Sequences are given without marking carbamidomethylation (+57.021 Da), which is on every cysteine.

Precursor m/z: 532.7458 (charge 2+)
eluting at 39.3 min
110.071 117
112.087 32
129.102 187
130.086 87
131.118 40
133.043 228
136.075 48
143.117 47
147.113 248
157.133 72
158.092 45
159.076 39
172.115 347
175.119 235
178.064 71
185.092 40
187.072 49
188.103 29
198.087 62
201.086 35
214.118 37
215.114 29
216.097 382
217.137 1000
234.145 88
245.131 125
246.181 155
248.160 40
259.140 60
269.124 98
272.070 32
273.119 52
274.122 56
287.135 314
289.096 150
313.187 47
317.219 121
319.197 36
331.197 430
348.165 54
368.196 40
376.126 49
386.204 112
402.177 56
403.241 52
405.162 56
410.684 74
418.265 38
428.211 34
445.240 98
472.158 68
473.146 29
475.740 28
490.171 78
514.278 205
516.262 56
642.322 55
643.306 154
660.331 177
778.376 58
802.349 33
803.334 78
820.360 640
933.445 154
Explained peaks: 147.113 = y1, 234.145 = y2, 331.197 = y3, 445.240 = y4, 660.331 = y6, 820.360 = y7, 410.684 = y7++, 933.445 = y8, 245.131 = b2, 405.162 = b3, 129.102 = y1-H2O, 130.086 = y1-NH3, 313.187 = y3-H2O, 428.211 = y4-NH3, 214.118 = y4-H2O++, 642.322 = y6-H2O, 643.306 = y6-NH3, 802.349 = y7-H2O, 803.334 = y7-NH3, 217.137 = a2, 185.092 = internal PS, 188.103 = internal QS-CO, 198.087 = internal QS-H2O, 216.097 = internal QS, 274.122 = internal LC, 289.096 = internal CQ, 376.126 = internal CQS, 402.177 = internal LCQ, 490.171 = internal CQSN, 133.043 = imm. C(cam)
Peptide: MLCQSNPSK
Estimated probability: 0.99
Modified residues: only the fixed ones
Monoisotopic mass: 1063.4791 Da
Intensity explained: 63%
Bonds covered: 7 of 8
Stretches of unproven order: Q4-S5

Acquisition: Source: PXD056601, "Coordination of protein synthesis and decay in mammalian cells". Sample from Mus musculus. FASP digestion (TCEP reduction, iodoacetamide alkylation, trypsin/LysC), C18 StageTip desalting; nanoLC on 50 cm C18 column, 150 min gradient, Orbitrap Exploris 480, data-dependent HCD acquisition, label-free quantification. Protease used: trypsin. Acquisition: HCD on Orbitrap Exploris 480.